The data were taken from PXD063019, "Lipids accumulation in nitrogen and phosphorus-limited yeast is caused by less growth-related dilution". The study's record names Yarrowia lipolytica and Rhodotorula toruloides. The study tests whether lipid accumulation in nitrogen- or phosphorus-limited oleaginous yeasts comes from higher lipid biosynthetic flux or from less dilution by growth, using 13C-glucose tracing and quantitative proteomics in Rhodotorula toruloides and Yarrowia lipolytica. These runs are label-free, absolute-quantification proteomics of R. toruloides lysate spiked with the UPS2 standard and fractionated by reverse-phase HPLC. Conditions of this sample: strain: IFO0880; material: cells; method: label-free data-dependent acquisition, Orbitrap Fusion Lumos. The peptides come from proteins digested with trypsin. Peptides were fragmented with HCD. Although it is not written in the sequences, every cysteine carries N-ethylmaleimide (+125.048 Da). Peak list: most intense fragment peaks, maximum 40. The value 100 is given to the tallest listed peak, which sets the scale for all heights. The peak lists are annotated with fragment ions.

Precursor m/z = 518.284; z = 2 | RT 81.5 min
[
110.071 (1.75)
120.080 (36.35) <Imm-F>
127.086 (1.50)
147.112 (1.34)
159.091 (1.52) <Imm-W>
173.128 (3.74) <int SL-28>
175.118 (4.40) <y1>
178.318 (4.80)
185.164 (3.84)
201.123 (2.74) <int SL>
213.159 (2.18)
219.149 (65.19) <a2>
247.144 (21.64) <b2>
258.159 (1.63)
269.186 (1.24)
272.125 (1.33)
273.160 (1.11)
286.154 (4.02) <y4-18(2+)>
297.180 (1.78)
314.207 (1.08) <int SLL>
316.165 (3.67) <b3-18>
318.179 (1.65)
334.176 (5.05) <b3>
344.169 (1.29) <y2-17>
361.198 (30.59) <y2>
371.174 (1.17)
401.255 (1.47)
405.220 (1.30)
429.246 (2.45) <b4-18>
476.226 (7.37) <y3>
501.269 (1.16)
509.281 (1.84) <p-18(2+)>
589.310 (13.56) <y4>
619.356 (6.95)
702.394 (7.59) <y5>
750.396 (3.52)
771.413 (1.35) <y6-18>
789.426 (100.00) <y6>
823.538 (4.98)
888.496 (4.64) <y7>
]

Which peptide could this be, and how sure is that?
FVSLLDWR (99%)

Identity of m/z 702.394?
m/z 702.394 is labelled y5, which refers to the last 5 residues (LLDWR), charge 1+.